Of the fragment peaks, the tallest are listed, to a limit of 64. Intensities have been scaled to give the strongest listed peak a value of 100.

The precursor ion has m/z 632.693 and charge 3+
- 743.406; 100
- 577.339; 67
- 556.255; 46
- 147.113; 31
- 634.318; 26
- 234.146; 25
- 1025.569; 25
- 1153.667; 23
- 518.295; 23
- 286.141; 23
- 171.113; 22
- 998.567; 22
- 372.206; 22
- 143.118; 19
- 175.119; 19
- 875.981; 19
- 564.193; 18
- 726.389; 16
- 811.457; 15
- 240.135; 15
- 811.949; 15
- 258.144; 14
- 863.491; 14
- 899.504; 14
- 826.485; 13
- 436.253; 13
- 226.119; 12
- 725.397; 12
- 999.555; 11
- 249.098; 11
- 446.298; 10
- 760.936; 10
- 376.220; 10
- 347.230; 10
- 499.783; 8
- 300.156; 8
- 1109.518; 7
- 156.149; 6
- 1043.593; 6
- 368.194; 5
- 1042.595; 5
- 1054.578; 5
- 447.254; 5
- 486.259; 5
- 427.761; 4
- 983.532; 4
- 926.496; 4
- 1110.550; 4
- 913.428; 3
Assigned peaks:
mz,ion
743.406,y7
577.339,b10^2
147.113,y1
1025.569,b9
1153.667,b10
518.295,y5
171.113,b2
372.206,y7^2
143.118,a2
811.457,b15^2
258.144,y2-NH3
863.491,y15^2
826.485,b7
436.253,y8^2
226.119,internal PQ
725.397,y7-H2O
999.555,y9
760.936,b14^2
376.220,y3
300.156,b3
368.194,internal PQAA
447.254,y4
Top hit: VAEIRKEAQKPQAATQK (prob. 0.99)
Explained intensity: 58%; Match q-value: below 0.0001; Protein match: SURP and G-patch domain-containing protein 1 (Sugp1, Q8CH02); Organism: Mus musculus

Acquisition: Origin (species): Mus musculus. Recorded for this sample: material: nuclear extract; extract: GFP-trap immunoprecipitate. Digest: trypsin. Spectra were acquired by HCD fragmentation; the instrument was Q Exactive HF-X.